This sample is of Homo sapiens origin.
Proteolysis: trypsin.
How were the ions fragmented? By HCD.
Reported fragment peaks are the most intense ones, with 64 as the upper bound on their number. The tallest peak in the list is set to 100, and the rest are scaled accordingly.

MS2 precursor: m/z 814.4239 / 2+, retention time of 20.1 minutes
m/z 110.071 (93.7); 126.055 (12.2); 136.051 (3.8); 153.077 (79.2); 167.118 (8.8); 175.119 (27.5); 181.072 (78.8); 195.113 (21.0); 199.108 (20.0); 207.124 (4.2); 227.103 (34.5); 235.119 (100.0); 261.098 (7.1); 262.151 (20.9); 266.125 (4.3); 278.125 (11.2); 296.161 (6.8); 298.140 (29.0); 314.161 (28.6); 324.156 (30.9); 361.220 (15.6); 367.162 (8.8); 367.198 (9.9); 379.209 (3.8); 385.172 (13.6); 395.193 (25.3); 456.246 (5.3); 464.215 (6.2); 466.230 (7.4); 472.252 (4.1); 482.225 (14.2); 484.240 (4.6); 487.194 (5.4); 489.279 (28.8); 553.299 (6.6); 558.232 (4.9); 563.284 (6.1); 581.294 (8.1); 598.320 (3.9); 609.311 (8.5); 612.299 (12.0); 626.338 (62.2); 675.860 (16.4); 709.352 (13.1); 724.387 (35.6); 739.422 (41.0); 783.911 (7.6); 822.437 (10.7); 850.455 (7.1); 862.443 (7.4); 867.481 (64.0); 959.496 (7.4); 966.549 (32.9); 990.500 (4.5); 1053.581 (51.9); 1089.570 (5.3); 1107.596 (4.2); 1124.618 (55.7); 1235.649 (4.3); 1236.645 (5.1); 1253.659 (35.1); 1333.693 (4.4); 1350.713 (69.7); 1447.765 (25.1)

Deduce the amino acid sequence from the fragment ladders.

For the precursor at m/z 814.4239 in charge state 2+, the neutral mass is 1626.833 Da.

y fragments, read from the C-terminus, starting with one water and one proton (19.018):
y1 175.119: +156.101 = R
y2 262.151: +87.032 = S
y3 361.220: +99.069 = V
y4 489.279: +128.059 = Q
y5 626.338: +137.059 = H
y6 739.422: +113.084 = L/I
y7 867.481: +128.059 = Q
y8 966.549: +99.068 = V
y9 1053.581: +87.032 = S
y10 1124.618: +71.037 = A
y11 1253.659: +129.041 = E
y12 1350.713: +97.054 = P
y13 1447.765: +97.052 = P
From the final y ion to the full peptide (MH+): 180.08 = H with the terminal +43.01

From the N-terminus, the b series, with one proton (1.007) as its origin:
b1 181.072: +180.065 = H with the terminal +43.01
b2 278.125: +97.053 = P

Match: [+43.0058]-HPPEASVQIHQVSR, calculated mass 1626.823 Da. The ladders do not distinguish L from I.

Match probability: 99%
Peak assignments: y1 at 175.119, y2 at 262.151, y3 at 361.220, y4 at 489.279, y5 at 626.338, y6 at 739.422, y7 at 867.481, y8 at 966.549, y9 at 1053.581, y10 at 1124.618, y11 at 1253.659, y12 at 1350.713, y12++ at 675.860, y13 at 1447.765, y13++ at 724.387, b1 at 181.072, b2 at 278.125, y4-NH3 at 472.252, y5-NH3 at 609.311, y7-NH3 at 850.455, y10-NH3 at 1107.596, y11-H2O at 1235.649, y11-NH3 at 1236.645, y12-NH3 at 1333.693, a1 at 153.077, internal PP-CO at 167.118, internal PP at 195.113, internal PE-CO at 199.108, internal PE at 227.103, internal HQ at 266.125, internal PEA at 298.140, internal PPE at 324.156, internal QIH at 379.209, internal PEAS at 385.172, internal PPEA at 395.193, internal PPEAS at 482.225, internal PEASV at 484.240, internal PPEASV at 581.294, internal PEASVQ at 612.299, Imm-H at 110.071